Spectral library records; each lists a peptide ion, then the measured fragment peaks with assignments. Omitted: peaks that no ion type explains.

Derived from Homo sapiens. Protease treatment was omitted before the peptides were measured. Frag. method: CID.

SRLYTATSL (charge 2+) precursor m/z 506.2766
201.123	92	y_2-H2O
219.134	489	y_2
320.181	181	y_3
388.209	68	b_7-H2O²⁺
391.219	115	y_4
431.724	879	b_8-H2O²⁺
440.730	462	b_8²⁺
520.287	281	b_4
621.333	156	b_5
692.373	443	b_6
775.411	81	b_7-H2O
793.420	999	b_7
862.441	78	b_8-H2O
880.453	552	b_8
Posterior probability: 99%

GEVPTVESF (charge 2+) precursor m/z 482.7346
166.086	82	y_1
187.072	59	b_2
253.118	105	y_2
258.145	47	a_3
286.140	327	b_3
364.150	159	y_3-H2O
382.161	656	y_3
383.193	54	b_4
565.298	49	b_6-H2O
582.279	49	y_5
583.309	999	b_6
679.330	952	y_6
712.352	184	b_7
799.383	74	b_8
Posterior probability: 99%